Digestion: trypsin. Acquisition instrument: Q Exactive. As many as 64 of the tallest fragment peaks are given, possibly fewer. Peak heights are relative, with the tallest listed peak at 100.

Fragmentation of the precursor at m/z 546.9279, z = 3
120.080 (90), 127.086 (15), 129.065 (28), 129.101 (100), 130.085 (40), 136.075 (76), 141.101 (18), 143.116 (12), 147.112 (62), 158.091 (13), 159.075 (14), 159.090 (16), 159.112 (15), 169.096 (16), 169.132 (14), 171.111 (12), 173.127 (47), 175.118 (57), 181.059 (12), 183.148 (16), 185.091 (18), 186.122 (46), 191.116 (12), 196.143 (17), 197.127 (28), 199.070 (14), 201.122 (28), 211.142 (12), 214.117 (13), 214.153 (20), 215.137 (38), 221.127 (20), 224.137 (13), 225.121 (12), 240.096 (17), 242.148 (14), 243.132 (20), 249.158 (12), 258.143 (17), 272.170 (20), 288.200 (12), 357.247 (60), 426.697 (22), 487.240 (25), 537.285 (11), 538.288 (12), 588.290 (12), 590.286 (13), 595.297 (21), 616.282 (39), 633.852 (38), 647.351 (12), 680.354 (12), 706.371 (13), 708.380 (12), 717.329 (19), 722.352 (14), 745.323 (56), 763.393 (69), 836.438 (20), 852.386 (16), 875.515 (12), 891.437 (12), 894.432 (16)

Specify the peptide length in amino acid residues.
It contains 14 residues.

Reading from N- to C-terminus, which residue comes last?
K (lysine).

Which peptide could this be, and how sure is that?
1) RIGC(+57.02)EEMGGYEPLK (high)

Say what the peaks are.
* 129.101 = y1-H2O
* 136.075 = immonium Y
* 763.393 = y7
* 147.112 = y1
* 357.247 = y3
* 745.323 = b6
* 130.085 = y1-NH3
* 616.282 = b5
* 487.240 = b4
* 717.329 = a6
* 894.432 = y8
* 127.086 = b2-NH3++
* 706.371 = y6
* 588.290 = a5

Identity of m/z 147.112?
The m/z 147.112 peak is y1, meaning the last residue (K), charge 1+.